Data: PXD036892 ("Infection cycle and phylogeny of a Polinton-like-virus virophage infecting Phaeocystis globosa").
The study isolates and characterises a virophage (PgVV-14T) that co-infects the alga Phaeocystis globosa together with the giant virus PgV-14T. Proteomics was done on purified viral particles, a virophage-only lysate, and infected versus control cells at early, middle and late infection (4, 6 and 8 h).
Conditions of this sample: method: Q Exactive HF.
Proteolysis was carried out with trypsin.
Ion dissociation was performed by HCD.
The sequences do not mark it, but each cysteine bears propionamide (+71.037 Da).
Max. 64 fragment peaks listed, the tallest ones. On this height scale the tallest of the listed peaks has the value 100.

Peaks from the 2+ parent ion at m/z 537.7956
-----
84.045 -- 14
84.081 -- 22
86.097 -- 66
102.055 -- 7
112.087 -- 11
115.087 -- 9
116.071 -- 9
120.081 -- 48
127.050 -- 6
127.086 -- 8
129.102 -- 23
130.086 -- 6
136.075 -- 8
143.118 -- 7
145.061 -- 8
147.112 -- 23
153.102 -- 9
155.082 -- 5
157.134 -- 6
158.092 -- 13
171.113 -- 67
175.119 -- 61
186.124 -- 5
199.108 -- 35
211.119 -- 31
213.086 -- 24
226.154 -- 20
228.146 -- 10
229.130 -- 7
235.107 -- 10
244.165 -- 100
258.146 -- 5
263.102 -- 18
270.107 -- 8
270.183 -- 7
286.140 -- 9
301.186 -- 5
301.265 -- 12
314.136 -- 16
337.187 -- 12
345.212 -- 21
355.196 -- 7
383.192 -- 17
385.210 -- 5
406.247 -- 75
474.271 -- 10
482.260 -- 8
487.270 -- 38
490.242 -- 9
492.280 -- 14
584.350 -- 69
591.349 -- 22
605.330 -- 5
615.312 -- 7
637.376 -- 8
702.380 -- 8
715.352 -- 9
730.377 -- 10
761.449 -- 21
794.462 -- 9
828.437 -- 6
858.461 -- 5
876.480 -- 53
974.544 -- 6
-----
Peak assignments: y1 +K (147.11); y2 +P (244.17); y3 +T (345.21); y4 +F (492.28); y5 +V (591.35); y7 +GI (761.45); y8 +N(deam) (876.48); y9^2+ +P (487.27); b2 +TP (199.11); b3 +N(deam) (314.14); b7 (730.38); y1-H2O (129.10); y1-NH3 (130.09); y2-H2O (226.15); y4-H2O (474.27); y8-H2O (858.46); a2 (171.11); a3 (286.14); a7 (702.38); int. PN(deam) (213.09); int. PN(deam)G (270.11); int. PN(deam)GI (383.19); int. N(deam)GIV (385.21); int. PN(deam)GIV (482.26); imm K-NH3 (84.08); imm L/I (86.10); imm F (120.08)
Top candidate: TPN(deam)GIVFTPK (prob. 99%)
Elemental formula: C50H79N11O15 | Bond coverage: 8 of 9 | Protein: Mitochondrial outer membrane protein porin (PANT1444_LOCUS14266, A0A7S0HNL0) | Position in protein: 55-64 | Observed mass: 1073.577 Da